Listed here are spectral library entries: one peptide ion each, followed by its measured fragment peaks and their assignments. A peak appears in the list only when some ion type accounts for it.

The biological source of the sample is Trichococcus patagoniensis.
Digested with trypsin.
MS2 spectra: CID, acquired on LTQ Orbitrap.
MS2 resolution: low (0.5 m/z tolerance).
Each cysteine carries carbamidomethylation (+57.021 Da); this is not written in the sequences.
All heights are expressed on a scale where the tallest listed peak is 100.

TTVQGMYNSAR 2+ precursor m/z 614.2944
(412.3, 5.2%) "b4-H2O" | (413.3, 17.8%) "b4-NH3" | (447.2, 18.8%) "y4" | (463.6, 15.9%) "y8^2" | (504.3, 20.3%) "y9-H2O^2" |
(513.2, 73.2%) "y9^2" | (592.2, 7.5%) "y5-H2O" | (593.2, 13.2%) "y5-NH3" | (605.1, 75.0%) "p-H2O^2" | (610.3, 12.3%) "y5" |
(741.4, 12.3%) "y6" | (798.3, 100.0%) "y7" | (895.3, 5.6%) "b8" | (926.3, 93.9%) "y8" | (1008.4, 5.1%) "y9-NH3" |
(1025.3, 45.1%) "y9"
Estimated probability: 0.99